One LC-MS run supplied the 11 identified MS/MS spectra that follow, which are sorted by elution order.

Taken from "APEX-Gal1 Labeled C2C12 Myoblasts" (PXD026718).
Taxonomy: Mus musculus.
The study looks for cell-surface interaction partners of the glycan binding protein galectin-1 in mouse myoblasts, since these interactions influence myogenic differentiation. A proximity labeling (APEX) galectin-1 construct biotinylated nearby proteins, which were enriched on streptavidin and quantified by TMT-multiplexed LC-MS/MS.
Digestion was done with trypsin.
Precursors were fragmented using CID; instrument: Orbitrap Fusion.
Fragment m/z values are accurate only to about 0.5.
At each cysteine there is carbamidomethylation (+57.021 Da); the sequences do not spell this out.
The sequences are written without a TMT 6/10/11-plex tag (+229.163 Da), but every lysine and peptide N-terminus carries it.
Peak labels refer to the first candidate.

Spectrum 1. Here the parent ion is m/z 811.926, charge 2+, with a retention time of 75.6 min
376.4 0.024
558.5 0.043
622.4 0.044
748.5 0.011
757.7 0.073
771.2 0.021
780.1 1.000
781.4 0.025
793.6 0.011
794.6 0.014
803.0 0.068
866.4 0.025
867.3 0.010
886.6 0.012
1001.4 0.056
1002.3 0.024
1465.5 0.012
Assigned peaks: y1 at 376.4 | y3 at 622.4 | b6 at 757.7 | precursor-H2O²⁺ at 803.0 | y5 at 866.4 | y5+i at 867.3 | b7 at 886.6 | b8 at 1001.4 | b8+i at 1002.3
Best match: GGGQLDEDM[+15.9949]VK
How sure: highly likely
Molecular formula: C62[13C]8H117N15[15N]2O24S
Bonds covered: 4 of 10
Species: Mus musculus
Order not shown by the fragments: G1-D6, M9-V10

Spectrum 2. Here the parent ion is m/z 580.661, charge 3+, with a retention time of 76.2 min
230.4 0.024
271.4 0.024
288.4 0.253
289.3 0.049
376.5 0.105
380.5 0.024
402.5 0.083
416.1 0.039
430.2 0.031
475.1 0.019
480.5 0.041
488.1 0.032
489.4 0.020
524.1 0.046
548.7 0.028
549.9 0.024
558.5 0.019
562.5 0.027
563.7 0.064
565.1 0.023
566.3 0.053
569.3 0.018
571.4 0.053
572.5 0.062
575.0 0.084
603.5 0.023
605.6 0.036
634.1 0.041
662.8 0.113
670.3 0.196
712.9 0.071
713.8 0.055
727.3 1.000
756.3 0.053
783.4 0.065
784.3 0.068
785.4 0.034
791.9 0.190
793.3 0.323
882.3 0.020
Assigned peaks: y2 at 288.4 | b2 at 402.5 | b6²⁺ at 524.1 | precursor-H2O³⁺ at 575.0 | b7²⁺ at 605.6 | b8²⁺ at 634.1 | b9²⁺ at 662.8 | y10²⁺ at 670.3 | y11²⁺ or b10²⁺ at 727.3 | b11²⁺ at 783.4 | y8 at 882.3
Best match: GDKVTSYGGELR
How sure: almost certain
Molecular formula: C70[13C]8H128N18[15N]2O24
Bonds covered: 8 of 11
Species: Mus musculus
Order not shown by the fragments: G1-D2, K3-V4, T5-S6

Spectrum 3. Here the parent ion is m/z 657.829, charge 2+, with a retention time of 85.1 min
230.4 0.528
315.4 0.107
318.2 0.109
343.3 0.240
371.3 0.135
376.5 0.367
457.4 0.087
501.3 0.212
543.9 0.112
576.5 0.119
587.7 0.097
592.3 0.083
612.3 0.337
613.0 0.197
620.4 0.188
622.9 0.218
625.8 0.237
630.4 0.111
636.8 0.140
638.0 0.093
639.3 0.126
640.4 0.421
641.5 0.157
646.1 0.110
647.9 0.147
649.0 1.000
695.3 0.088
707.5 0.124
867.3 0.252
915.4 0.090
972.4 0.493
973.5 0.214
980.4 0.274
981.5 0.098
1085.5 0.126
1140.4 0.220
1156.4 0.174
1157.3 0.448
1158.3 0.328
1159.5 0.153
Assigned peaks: b1 at 343.3 | b3 at 457.4 | a4 at 592.3 | b4 at 620.4 | precursor-H2O²⁺ at 649.0 | y5 at 695.3 | b5 at 707.5 | b6 at 867.3 | y7 at 915.4 | y8 at 972.4 | y8+i at 973.5 | b7 at 980.4 | b7+i at 981.5 | b8 at 1140.4
Best match: LGGYSCICR
How sure: almost certain
Molecular formula: C52[13C]4H92N15[15N]O16S2
Bonds covered: 8 of 8
Species: Mus musculus
Order not shown by the fragments: none

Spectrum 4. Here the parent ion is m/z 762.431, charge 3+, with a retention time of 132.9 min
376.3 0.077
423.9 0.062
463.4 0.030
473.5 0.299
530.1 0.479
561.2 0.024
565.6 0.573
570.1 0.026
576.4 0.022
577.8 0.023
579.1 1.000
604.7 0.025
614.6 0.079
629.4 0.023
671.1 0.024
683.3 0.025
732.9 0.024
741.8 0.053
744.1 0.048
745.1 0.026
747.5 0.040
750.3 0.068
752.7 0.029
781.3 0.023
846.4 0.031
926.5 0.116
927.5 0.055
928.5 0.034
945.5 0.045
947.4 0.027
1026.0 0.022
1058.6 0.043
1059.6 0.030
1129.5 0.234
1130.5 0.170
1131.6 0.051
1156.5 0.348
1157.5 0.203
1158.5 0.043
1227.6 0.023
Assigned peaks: b8²⁺ at 473.5 | b3 or b9²⁺ at 530.1 | b10²⁺ at 579.1 | y9²⁺ at 614.6 | y10²⁺ at 671.1 | b7-NH3 at 781.3 | y16-H2O²⁺ at 926.5 | b8 at 945.5 | b9 at 1058.6 | b9+i at 1059.6 | a10 at 1129.5 | y9 at 1227.6
Best match: GENGPGGFIVLKSANNPR
How sure: highly likely
Molecular formula: C95[13C]8H167N27[15N]2O29
Bonds covered: 3 of 17
Species: Mus musculus
Order not shown by the fragments: G1-F8, L11-R18

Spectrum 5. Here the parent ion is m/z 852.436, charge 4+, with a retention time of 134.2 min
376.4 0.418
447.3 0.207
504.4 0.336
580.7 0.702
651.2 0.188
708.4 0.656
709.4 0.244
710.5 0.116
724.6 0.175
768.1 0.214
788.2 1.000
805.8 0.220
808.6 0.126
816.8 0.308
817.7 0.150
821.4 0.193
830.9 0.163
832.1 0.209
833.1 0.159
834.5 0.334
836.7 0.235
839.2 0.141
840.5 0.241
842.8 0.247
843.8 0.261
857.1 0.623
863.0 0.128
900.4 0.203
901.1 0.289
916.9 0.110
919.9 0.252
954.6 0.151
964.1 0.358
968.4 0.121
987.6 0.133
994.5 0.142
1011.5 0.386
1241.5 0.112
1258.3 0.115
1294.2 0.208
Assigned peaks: y1 at 376.4 | y2 at 447.3 | y3 at 504.4 | y4 at 651.2 | y5 at 708.4 | y5+i at 709.4 | b12²⁺ at 788.2 | y6 at 821.4 | b6-H2O at 834.5 | b13²⁺ at 836.7 | b16²⁺ at 964.1 | b21²⁺ at 1258.3
Best match: APEDPLSMSCTRPPSAPNYLTAIGM[+15.9949]GAK
How sure: highly likely
Molecular formula: C141[13C]8H242N36[15N]2O46S3
Bonds covered: 10 of 27
Species: Mus musculus
Order not shown by the fragments: A1-R12, P14-A16, P17-T21

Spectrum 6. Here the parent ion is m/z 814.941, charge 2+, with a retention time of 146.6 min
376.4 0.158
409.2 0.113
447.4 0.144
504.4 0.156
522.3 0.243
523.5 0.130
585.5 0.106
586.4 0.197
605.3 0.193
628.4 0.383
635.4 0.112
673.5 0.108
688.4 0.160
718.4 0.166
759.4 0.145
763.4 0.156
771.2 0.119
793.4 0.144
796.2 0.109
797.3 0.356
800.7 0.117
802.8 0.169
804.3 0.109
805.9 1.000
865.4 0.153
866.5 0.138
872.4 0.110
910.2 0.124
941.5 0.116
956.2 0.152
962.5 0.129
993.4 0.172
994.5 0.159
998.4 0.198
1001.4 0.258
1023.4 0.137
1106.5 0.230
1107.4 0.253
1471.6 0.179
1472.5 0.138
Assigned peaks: y5 at 628.4 | b4 at 688.4 | b5 at 759.4 | precursor-H2O²⁺ at 805.9 | b6 at 872.4 | y8 at 941.5 | b7 at 1001.4
Best match: GCIQALEGWLPR
How sure: highly likely
Molecular formula: C70[13C]4H118N19[15N]O19S
Bonds covered: 4 of 11
Species: Mus musculus
Order not shown by the fragments: G1-Q4, G8-R12

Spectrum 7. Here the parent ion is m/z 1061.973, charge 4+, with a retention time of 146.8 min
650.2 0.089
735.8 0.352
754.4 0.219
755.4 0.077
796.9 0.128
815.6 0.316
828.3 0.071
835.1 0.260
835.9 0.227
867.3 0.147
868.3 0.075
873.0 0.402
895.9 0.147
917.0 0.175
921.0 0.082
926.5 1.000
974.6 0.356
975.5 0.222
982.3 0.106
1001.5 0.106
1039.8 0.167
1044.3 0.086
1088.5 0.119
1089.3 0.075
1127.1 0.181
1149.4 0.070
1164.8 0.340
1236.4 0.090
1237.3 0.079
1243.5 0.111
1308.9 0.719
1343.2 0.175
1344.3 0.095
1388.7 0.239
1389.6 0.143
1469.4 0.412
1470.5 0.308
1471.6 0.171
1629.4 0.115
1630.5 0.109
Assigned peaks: y5-NH3 at 650.2 | y12²⁺ at 735.8 | y6 at 754.4 | y6+i at 755.4 | b17³⁺ at 796.9 | y13²⁺ at 815.6 | b18³⁺ at 835.1 | y7 at 867.3 | y7+i at 868.3 | b19³⁺ at 873.0 | b13²⁺ at 974.6 | y8 at 982.3 | b22³⁺ at 1001.5 | b6-NH3 or b24³⁺ at 1088.5 | b25³⁺ at 1127.1 | y19²⁺ at 1149.4 | b26³⁺ at 1164.8 | y10 at 1243.5 | b19²⁺ or b30³⁺ at 1308.9 | b20²⁺ at 1388.7 | y12 at 1469.4 | y12+i at 1470.5 | y13 at 1629.4 | y13+i at 1630.5
Best match: GDACKDDFDHDNVPDIDDICPENFDISETDFR
How sure: highly likely
Molecular formula: C174[13C]8H268N44[15N]2O67S2
Bonds covered: 9 of 31
Species: Mus musculus
Order not shown by the fragments: G1-V13, P14-D17, P21-E22, N23-F24, S27-R32

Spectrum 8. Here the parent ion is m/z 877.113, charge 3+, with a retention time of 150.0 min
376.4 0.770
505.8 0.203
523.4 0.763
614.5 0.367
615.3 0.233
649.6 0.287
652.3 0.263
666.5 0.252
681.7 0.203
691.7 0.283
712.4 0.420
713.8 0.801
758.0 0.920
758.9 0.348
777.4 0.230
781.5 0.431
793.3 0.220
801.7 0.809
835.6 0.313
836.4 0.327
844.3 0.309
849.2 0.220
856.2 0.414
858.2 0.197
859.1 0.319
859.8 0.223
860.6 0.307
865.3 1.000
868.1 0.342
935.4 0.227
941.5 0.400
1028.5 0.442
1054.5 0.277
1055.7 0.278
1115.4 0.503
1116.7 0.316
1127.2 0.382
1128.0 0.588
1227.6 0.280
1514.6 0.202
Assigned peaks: y1 at 376.4 | y2 at 523.4 | b9²⁺ at 614.5 | y3 at 652.3 | b5 at 712.4 | b11-H2O²⁺ at 713.8 | b12²⁺ at 758.0 | y4 at 781.5 | b13²⁺ at 801.7 | y5 at 941.5 | y6 at 1028.5 | b17²⁺ at 1054.5 | y7 at 1115.4 | b9 at 1227.6
Best match: LAQGICLELSEASSCEEFK
How sure: almost certain
Molecular formula: C107[13C]8H187N25[15N]2O38S2
Bonds covered: 9 of 18
Species: Mus musculus
Order not shown by the fragments: L1-I5, C6-L9, S10-A12

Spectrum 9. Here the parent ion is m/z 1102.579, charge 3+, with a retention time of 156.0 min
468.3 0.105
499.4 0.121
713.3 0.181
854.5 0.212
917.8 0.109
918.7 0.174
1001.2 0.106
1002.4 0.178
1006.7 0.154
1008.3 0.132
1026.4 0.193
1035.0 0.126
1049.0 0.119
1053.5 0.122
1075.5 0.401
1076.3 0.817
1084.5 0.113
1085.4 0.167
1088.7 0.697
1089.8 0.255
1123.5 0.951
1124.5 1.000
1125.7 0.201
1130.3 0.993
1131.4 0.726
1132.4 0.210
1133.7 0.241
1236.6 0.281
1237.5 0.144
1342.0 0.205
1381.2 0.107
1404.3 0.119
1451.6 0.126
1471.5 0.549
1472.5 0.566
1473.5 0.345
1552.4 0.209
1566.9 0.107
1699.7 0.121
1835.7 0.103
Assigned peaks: b5 at 713.3 | y7 at 854.5 | y16²⁺ at 917.8 | y9 at 1026.4 | y19²⁺ at 1088.7 | y10 at 1123.5 | b8 at 1130.3 | b8+i at 1131.4 | y11 at 1236.6 | y11+i at 1237.5 | y24²⁺ at 1404.3 | b11 at 1471.5 | b11+i at 1472.5
Best match: GPDTICQEPPFPTWTLLPTAHSQTLLR
How sure: highly likely
Molecular formula: C147[13C]4H234N37[15N]O43S
Bonds covered: 8 of 26
Species: Mus musculus
Order not shown by the fragments: G1-D3, T4-I5, C6-E8, P9-F11, P12-L16, T19-A20, H21-R27

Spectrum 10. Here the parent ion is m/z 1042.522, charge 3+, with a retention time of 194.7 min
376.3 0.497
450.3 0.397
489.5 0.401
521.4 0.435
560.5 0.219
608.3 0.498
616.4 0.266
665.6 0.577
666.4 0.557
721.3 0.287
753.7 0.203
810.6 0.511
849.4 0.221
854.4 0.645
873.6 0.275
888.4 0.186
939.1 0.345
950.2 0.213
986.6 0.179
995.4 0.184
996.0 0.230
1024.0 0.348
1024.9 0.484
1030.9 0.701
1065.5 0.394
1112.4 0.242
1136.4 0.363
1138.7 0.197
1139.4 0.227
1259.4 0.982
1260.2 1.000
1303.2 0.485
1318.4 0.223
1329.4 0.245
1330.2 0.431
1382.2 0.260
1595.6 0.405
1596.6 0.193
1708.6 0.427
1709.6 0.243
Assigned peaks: y4 at 450.3 | y5 at 521.4 | y6 at 608.3 | b4 at 616.4 | y7 at 721.3 | y15²⁺ or b12²⁺ at 753.7 | y16²⁺ at 810.6 | y8 at 849.4 | b14²⁺ at 854.4 | b6 or b15-H2O²⁺ at 873.6 | b16²⁺ at 939.1 | y9 at 950.2 | b17-H2O²⁺ at 986.6 | b17²⁺ at 995.4 | b18²⁺ at 1030.9 | y10 at 1065.5 | y11 at 1136.4 | b20²⁺ at 1139.4 | b22²⁺ at 1259.4 | b23²⁺ at 1303.2 | b10 at 1318.4 | b25²⁺ at 1382.2
Best match: VTDAPCSNMLGMLSGLIADTQISASSTR
How sure: highly likely
Molecular formula: C126[13C]4H222N35[15N]O46S3
Bonds covered: 14 of 27
Species: Mus musculus
Order not shown by the fragments: V1-A4, P5-L10, G11-M12, L13-S14, G15-L16, S26-R28

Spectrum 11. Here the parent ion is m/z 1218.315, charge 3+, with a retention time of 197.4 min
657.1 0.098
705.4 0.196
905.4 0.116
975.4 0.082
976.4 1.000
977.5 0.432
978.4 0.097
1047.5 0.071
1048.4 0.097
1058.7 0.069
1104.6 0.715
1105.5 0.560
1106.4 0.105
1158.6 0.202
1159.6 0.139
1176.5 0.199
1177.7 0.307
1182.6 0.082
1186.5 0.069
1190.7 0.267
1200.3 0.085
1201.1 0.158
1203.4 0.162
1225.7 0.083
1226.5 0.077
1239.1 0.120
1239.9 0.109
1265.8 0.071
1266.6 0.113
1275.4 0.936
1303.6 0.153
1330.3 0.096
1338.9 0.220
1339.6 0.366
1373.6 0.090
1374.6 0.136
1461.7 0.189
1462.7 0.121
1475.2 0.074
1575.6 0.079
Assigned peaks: b5 at 705.4 | b7 at 905.4 | y17²⁺ at 975.4 | y7 or b8 at 976.4 | y8 at 1047.5 | y9 at 1104.6 | y9+i at 1105.5 | b10-H2O at 1158.6 | b10-H2O+i at 1159.6 | b10 at 1176.5 | y10-NH3 at 1186.5 | b22²⁺ at 1225.7 | y22²⁺ at 1239.1 | b23²⁺ at 1275.4 | b24²⁺ at 1303.6 | b25-H2O²⁺ or y24-H2O²⁺ at 1330.3 | y24²⁺ or b25²⁺ at 1338.9 | y25²⁺ at 1374.6 | b13 at 1461.7 | b13+i at 1462.7 | y27²⁺ at 1475.2 | b14 at 1575.6
Best match: SAFGISIASIGDINQDGFQDIAVGAPFEGLGK
How sure: highly likely
Molecular formula: C159[13C]8H260N38[15N]2O51
Bonds covered: 9 of 31
Species: Mus musculus
Order not shown by the fragments: S1-I5, S6-I7, A8-I10, G11-I13, D16-A22, A25-K32